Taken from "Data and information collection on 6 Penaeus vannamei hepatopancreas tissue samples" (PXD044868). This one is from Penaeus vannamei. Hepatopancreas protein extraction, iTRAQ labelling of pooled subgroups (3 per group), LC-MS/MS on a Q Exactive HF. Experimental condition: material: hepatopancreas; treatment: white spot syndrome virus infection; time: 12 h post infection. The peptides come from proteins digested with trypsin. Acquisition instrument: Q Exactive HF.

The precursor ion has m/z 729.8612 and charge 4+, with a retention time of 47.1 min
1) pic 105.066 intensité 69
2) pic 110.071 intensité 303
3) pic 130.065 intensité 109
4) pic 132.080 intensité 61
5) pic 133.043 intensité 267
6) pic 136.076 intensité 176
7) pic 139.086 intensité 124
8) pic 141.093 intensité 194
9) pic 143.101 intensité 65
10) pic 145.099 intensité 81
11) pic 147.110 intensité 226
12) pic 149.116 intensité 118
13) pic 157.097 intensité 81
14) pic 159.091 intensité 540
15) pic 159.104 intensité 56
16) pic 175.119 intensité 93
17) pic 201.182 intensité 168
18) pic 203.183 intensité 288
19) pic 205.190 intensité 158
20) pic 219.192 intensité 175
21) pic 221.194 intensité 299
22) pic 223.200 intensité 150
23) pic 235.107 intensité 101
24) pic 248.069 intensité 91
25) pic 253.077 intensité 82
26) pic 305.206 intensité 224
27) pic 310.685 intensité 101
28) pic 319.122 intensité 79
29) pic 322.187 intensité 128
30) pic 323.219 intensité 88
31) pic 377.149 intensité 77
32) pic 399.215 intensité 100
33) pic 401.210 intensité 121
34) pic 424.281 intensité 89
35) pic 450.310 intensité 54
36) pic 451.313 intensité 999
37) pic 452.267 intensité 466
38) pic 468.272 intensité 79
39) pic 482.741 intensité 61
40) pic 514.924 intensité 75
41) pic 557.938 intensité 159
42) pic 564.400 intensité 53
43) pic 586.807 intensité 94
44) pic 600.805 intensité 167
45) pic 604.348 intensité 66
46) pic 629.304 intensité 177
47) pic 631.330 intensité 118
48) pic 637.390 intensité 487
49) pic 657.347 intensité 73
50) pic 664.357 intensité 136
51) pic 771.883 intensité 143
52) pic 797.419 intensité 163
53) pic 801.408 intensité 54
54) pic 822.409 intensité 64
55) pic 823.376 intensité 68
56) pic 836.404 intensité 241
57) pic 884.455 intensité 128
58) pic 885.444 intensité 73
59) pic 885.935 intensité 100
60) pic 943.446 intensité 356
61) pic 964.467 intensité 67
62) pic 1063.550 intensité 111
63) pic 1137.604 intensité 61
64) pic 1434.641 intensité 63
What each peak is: 110.071 -> immonium H; 133.043 -> immonium C(cam); 136.076 -> immonium Y; 159.091 -> immonium W; 235.107 -> internal FS; 248.069 -> internal SC[Carbamidomethyl]; 310.685 -> y2-NH3(2+); 399.215 -> y3(2+); 401.210 -> b4(2+); 424.281 -> a1; 451.313 -> y1; 482.741 -> b5(2+); 514.924 -> b11(3+); 557.938 -> b12(3+); 600.805 -> b7(2+); 629.304 -> b14(3+); 637.390 -> y2; 657.347 -> b8(2+); 664.357 -> b3; 771.883 -> b11(2+); 797.419 -> y3; 801.408 -> b4; 836.404 -> b12(2+); 884.455 -> y4; 885.935 -> b13(2+); 943.446 -> b14(2+); 964.467 -> b5; 1063.550 -> b6
Call: [iTRAQ8plex]-FPDHYVHLGGDEVDFSC[Carbamidomethyl]WK[iTRAQ8plex] (99%)
Formula: C120[13C]14H190N32[15N]2O37S; Theoretical neutral mass: 2915.4162 Da; Cleavages seen: 14 of 18; Source protein: beta-N-acetylhexosaminidase (C7M84_017251, A0A423SKW6); Species: Penaeus vannamei; Observed mass: 2915.416 Da